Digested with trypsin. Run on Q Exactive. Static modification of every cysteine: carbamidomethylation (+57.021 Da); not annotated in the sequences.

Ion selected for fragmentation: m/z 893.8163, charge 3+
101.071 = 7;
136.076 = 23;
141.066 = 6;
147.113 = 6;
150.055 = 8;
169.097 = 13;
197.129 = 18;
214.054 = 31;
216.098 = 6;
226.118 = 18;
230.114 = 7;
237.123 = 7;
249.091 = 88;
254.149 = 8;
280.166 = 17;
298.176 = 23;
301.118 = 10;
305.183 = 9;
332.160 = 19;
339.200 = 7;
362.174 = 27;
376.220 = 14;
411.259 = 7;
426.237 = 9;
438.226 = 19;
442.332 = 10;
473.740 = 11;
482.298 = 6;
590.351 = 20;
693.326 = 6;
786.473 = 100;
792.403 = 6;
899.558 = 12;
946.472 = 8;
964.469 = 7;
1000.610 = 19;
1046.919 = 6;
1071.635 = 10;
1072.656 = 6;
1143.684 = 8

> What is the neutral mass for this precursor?
Evaluating 3 × (m/z − 1.00728) gives 2678.427 Da.

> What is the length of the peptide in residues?
27 residues long.

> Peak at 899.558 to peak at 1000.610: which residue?
Spacing 101.052 -> threonine (T), residue mass 101.048.

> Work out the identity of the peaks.
101.071 Imm-Q; 136.076 Imm-Y; 147.113 y1; 169.097 internal PA; 197.129 internal PV; 216.098 internal QS; 230.114 internal TQ; 249.091 b2; 298.176 b3-64; 305.183 y3; 332.160 internal PAY; 362.174 b3; 376.220 y4; 411.259 internal TIPV; 482.298 internal PVTLA; 590.351 y6; 693.326 b6; 786.473 y8; 792.403 b7; 899.558 y9; 946.472 b9-18; 964.469 b9; 1000.610 y10; 1071.635 y11

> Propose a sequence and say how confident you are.
TM[Oxidation]LPAYVTALGTQSSAATIPVTLASAK (firm)

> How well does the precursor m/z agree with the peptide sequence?
The computed m/z is 893.8140; the error is therefore +2.6 ppm.

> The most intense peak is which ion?
The signal at m/z 786.473 corresponds to y8, namely the last 8 residues (PVTLASAK), charge 1+.

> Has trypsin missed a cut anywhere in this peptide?
No missed sites.